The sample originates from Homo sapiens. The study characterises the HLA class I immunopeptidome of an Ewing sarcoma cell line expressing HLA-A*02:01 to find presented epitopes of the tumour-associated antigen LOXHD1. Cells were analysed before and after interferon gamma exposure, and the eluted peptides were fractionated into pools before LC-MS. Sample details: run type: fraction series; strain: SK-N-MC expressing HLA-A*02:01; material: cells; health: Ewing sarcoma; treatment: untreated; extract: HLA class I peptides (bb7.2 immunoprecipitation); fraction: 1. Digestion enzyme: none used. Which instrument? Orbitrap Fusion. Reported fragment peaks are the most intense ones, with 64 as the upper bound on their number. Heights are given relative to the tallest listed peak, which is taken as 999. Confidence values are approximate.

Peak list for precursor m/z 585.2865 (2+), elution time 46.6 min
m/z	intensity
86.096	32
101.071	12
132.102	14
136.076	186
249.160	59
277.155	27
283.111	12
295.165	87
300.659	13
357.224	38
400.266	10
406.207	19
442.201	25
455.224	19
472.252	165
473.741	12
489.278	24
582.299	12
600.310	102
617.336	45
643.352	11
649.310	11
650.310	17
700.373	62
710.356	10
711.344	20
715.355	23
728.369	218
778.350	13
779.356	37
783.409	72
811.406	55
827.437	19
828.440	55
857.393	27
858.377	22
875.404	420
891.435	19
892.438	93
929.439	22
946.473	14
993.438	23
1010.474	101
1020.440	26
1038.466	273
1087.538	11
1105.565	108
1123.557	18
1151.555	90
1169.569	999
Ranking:
1. RSLDQQM[Oxidation]YL	secure
PTMs: oxidation on M7
Elemental formula: C49H80N14O17S
Theoretical neutral mass: 1168.5547 Da
Explained intensity: 77%
Backbone bonds with an ion: 6 of 8
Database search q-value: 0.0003
Source protein: A-kinase anchor protein 1, mitochondrial (AKAP1, Q92667)
Species: Homo sapiens
Precursor neutral mass: 1168.558 Da
Order taken from the database: R1-L3
Assignments:
86.10  imm L/I
101.07  imm Q
132.10  y1
136.08  imm Y
277.16  y2-H2O
295.17  y2
300.66  b5^2
357.22  b3
442.20  y3
455.22  b4-NH3
472.25  b4
582.30  b5-H2O
600.31  b5
700.37  a6
710.36  b6-H2O
711.34  b6-NH3
728.37  b6
811.41  b7-CH4SO
857.39  b7-H2O
858.38  b7-NH3
875.40  b7
1010.47  a8
1038.47  b8
1169.57  precursor